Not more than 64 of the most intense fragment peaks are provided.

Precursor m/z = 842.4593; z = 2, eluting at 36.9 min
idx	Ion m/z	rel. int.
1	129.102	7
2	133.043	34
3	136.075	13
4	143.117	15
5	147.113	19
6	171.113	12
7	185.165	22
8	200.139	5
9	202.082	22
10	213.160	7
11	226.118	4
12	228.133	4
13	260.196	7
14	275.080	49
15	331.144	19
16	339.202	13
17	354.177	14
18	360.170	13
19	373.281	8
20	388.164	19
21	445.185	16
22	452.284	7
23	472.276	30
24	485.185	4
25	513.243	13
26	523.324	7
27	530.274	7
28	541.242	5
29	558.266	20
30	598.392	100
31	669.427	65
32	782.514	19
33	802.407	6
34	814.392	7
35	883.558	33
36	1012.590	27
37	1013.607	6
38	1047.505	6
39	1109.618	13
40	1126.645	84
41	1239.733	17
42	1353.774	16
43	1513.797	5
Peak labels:
- 129.102: y1-H2O
- 133.043: imm. C(cam)
- 143.117: a2
- 147.113: y1
- 171.113: b2
- 200.139: int. NI-CO
- 226.118: int. PQ
- 228.133: int. NI
- 260.196: y2
- 275.080: int. C(cam)N
- 331.144: b3
- 339.202: int. PQL
- 373.281: y3
- 388.164: int. C(cam)NI
- 445.185: b4
- 452.284: int. PQLI
- 530.274: a5
- 541.242: b5-NH3
- 558.266: b5
- 598.392: y5
- 669.427: y6
- 782.514: y7
- 883.558: y8
- 1012.590: y9
- 1109.618: y10-NH3
- 1126.645: y10
- 1239.733: y11
- 1353.774: y12
- 1513.797: y13
Ranking:
* AVC(cam)NINETIAPQLIK - high
Modifications: carbamidomethylation on C3; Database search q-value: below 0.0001; Protein's organism: Nezara viridula; Measured neutral mass: 1682.904 Da; Order not shown by the fragments: A1-V2, P11-Q12

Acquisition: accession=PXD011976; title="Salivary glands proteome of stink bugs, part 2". Source species: Nezara viridula. The sample: material: salivary glands; sex and stage: mature female; extract: soluble protein extract, trypsin digest. Digestion was done with trypsin. Data were collected on Q Exactive Plus.